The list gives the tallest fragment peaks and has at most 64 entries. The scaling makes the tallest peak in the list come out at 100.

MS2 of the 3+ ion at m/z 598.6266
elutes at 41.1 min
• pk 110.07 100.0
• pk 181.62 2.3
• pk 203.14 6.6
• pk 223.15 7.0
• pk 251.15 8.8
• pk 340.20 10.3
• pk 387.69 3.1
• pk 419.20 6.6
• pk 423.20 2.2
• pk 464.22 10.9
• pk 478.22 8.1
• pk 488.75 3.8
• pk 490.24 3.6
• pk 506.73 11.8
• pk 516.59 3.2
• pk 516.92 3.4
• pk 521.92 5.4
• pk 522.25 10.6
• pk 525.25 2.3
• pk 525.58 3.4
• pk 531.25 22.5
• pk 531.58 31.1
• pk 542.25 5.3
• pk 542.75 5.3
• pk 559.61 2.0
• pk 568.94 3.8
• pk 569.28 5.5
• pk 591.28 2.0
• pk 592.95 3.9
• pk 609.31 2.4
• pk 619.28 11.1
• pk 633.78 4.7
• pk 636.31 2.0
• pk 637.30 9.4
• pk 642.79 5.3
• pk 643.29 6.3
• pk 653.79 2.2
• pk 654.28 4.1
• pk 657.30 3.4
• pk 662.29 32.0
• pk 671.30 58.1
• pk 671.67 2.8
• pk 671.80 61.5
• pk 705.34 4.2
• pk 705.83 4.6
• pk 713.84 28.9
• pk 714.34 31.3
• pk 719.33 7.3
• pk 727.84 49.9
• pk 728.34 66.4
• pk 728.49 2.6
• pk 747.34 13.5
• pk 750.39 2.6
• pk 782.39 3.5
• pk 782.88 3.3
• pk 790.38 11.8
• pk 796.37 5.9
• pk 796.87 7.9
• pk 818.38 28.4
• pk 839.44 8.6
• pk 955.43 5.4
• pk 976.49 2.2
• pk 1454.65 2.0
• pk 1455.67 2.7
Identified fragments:
203.14 y2 +IA
340.20 y3 +H
839.44 y9
976.49 y10 +H
488.75 y10++
419.20 b3 +RFD
490.24 b4 +A
619.28 b5 +E
747.34 b6 +Q
818.38 b7 +A
955.43 b8 +H
478.22 b8++
506.73 b9++ +G
542.25 b10++ +A
642.79 b12++ +NS
671.30 b13++ +G
727.84 b14++ +I
796.37 b15++ +H
633.78 b12-H2O++
662.29 b13-H2O++
719.33 b14-NH3++
790.38 a7
592.95 precursor-NH3+++
223.15 internal IH-CO
251.15 internal IH
110.07 imm H
542.75 b10++ isotope
643.29 b12++ isotope
671.80 b13++ isotope
728.34 b14++ isotope
796.87 b15++ isotope
Peptide matches:
* RFDAEQAHGANSGIHIA	confident, 99%
PTMs: none
Calculated mass: 1792.8605 Da
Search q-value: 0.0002
Peptide ends: one end was not made by the enzyme
Residues the ladder does not order: R1-D3, N11-S12, I16-A17

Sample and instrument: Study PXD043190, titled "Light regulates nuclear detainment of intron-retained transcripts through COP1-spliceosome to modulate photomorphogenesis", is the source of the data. Taxon: Arabidopsis thaliana. Conditions of this sample: genotype: DCS2 overexpression (YFP tag); treatment: immunoprecipitation bait DCS2 (YFP tag). Protease: trypsin. Peptides were fragmented with HCD and the spectra were recorded on Orbitrap Fusion.